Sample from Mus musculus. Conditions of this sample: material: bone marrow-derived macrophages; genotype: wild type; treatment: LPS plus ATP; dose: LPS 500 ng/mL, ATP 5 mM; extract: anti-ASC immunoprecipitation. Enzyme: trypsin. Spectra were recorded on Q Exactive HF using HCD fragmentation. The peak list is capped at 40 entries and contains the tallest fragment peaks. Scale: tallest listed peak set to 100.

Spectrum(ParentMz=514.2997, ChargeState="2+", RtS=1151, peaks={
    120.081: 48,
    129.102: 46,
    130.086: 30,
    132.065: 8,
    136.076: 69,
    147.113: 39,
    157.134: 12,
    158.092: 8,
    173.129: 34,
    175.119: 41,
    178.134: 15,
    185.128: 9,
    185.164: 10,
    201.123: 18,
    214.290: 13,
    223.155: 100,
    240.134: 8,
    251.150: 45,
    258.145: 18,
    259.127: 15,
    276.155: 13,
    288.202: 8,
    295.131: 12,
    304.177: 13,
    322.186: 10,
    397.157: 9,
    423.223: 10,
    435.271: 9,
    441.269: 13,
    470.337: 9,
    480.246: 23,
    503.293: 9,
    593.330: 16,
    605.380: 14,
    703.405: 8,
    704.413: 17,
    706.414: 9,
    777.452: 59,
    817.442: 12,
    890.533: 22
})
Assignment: HIALLGFEK
Match confidence: near certain, 99%
Modifications: none
Calculated mass: 1026.5862 Da
Precursor mass error: -1.3 ppm
Intensity explained: 63%
Backbone bonds with an ion: 8 of 8
Organism: Mus musculus
Residues whose order the peaks leave open: none
Matched peaks: a2 223.155, y7 777.452, imm F 120.081, y1-H2O 129.102, b2 251.150, y1 147.113, y1-NH3 130.086, y4 480.246, y8 890.533, y2-H2O 258.145, y5 593.330, y2-NH3 259.127, b6 605.380, y2 276.155, b3-H2O 304.177, int(IA-CO) 157.134, y3 423.223, b3 322.186, int(IA) 185.128, y6 706.414, b4 435.271